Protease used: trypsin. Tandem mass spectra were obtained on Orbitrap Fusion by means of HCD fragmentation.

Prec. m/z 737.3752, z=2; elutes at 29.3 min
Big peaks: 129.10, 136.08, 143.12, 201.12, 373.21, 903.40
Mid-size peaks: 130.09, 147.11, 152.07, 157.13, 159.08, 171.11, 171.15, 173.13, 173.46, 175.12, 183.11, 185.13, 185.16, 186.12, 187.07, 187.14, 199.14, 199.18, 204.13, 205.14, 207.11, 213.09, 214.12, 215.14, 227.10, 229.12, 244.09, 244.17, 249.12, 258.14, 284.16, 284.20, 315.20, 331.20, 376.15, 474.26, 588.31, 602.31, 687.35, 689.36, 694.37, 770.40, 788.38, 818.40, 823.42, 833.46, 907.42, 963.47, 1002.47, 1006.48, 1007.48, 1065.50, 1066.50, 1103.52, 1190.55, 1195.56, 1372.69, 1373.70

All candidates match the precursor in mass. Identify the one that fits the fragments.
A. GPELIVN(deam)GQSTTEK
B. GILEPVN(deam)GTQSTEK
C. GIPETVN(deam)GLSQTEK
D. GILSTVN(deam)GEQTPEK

(D)
b and y ion matches: 1 for A, 4 for B, 2 for C and 11 for D.

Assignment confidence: 99%
Ions assigned: 129.10 (y1-H2O), 130.09 (y1-NH3), 143.12 (a2), 147.11 (y1), 171.11 (b2), 258.14 (y2-H2O), 284.20 (b3), 373.21 (y3), 474.26 (y4), 602.31 (y5), 788.38 (y7), 903.40 (y8), 1002.47 (y9), 1103.52 (y10), 1190.55 (y11)